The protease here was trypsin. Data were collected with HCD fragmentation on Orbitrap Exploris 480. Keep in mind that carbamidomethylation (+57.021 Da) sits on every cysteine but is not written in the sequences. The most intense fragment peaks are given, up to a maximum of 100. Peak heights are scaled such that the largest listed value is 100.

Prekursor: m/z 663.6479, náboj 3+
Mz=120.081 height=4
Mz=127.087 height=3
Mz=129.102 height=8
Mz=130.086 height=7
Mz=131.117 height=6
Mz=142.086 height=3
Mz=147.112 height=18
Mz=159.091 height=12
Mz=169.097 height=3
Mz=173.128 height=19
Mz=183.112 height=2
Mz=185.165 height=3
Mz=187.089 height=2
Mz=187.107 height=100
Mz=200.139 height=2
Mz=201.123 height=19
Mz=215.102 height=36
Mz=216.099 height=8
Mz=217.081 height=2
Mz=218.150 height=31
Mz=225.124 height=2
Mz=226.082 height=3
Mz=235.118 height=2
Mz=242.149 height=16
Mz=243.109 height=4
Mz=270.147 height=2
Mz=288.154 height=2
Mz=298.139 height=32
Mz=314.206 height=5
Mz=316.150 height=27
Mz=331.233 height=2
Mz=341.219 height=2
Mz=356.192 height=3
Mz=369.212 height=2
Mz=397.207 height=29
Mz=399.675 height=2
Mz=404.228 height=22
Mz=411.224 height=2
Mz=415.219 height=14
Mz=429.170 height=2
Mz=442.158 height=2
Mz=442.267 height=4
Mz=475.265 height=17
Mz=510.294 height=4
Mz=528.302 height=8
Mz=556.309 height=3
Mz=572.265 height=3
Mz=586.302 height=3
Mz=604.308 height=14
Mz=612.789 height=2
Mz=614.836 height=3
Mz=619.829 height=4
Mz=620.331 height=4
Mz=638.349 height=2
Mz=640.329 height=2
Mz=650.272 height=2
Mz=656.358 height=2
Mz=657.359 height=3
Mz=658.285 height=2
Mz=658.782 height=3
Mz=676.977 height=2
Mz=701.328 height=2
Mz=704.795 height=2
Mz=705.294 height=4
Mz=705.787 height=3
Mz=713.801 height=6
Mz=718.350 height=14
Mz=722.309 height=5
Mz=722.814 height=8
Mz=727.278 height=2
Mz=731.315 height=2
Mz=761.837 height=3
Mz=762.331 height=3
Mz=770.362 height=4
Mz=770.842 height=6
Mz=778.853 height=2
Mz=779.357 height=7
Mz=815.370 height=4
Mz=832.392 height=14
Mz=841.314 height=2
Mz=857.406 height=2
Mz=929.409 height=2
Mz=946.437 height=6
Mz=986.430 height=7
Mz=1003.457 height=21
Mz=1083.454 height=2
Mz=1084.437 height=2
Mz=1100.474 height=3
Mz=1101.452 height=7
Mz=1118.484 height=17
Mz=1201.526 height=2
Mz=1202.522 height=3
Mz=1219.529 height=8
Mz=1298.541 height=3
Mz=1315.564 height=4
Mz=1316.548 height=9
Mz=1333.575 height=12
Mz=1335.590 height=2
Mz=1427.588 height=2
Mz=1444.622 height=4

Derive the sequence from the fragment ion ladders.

The precursor has m/z 663.6479 and charge 3+, which gives a neutral mass of 1987.922 Da.

Start at 19.018 (water plus a proton) and follow the y series from the C-terminus:
y1 147.112: +128.094 = K
y2 218.150: +71.038 = A
y3 404.228: +186.078 = W
y4 475.265: +71.037 = A
y5 604.308: +129.043 = E
y6 718.350: +114.042 = N
y7 832.392: +114.042 = N
y8 946.437: +114.045 = N
y9 1003.457: +57.020 = G
y10 1118.484: +115.027 = D
y11 1219.529: +101.045 = T
y12 1333.575: +114.046 = N
Remaining mass between the last y ion and MH+: 655.35 = a gap that this step does not resolve

b ladder as read from the N-terminus, with a proton (1.007) as the base:
b2 215.102: +214.095 = perhaps D + V (order unknown)
b3 316.150: +101.048 = T
b4 415.219: +99.069 = V
b5 528.302: +113.083 = L/I
b6 656.358: +128.056 = Q

Sequence with mass gaps: [214.095 Da]TVLQNTDGNNNEAWAK. Each L may be isoleucine.

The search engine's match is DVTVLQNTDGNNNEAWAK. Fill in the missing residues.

214.095 = DV (calculated 214.095)
Total: 1987.924 Da calculated, 1987.922 Da from the precursor.

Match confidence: 99%
Assigned peaks:
- 129.10: y1-H2O
- 130.09: y1-NH3
- 147.11: y1
- 159.09: Imm-W
- 187.11: a2
- 200.14: y2-H2O
- 201.12: y2-NH3
- 215.10: b2
- 216.10: NT internal
- 217.08: TD internal
- 218.15: y2
- 242.15: LQ internal
- 243.11: QN internal
- 288.15: a3
- 298.14: b3-H2O
- 314.21: TVL internal
- 316.15: b3
- 341.22: VLQ internal
- 356.19: LQN internal
- 397.21: b4-H2O
- 404.23: y3
- 415.22: b4
- 429.17: NNEA internal
- 442.27: TVLQ internal
- 475.27: y4
- 510.29: b5-H2O
- 528.30: b5
- 586.30: y5-H2O
- 604.31: y5
- 638.35: b6-H2O
- 656.36: b6
- 658.29: y12-H2O^2+
- 658.78: y12-NH3^2+
- 701.33: y6-NH3
- 718.35: y6
- 722.31: y13-H2O^2+
- 722.81: y13-H2O^2+ isotope
- 731.32: y13^2+
- 778.85: y14-H2O^2+
- 815.37: y7-NH3
- 832.39: y7
- 929.41: y8-NH3
- 946.44: y8
- 986.43: y9-NH3
- 1003.46: y9
- 1100.47: y10-H2O
- 1101.45: y10-NH3
- 1118.48: y10
- 1201.53: y11-H2O
- 1219.53: y11
- 1315.56: y12-H2O
- 1316.55: y12-NH3
- 1333.58: y12